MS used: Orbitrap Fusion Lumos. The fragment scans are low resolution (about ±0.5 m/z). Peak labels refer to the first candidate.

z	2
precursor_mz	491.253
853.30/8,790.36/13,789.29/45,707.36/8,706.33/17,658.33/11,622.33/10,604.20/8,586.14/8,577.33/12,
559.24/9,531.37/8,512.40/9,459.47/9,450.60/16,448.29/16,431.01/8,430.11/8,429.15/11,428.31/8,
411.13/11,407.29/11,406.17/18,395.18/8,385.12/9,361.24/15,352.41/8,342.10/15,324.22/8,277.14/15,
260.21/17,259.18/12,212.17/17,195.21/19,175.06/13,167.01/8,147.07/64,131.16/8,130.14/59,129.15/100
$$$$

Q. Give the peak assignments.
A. 147.07 y1 +K, 260.21 y2 +L, 361.24 y3 +T, 448.29 y4 +S, 577.33 y5 +E, 706.33 y6 +E, 853.30 y7 +M[+15.9949], 129.15 y1-H2O, 259.18 b2-NH3, 604.20 b5-NH3, 707.36 y6 13C

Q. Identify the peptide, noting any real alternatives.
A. KM[+15.9949]EESTLK (0.99)

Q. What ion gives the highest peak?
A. m/z 129.15 is assigned as y1-H2O, that is, the last residue (K), charge 1+ after loss of water.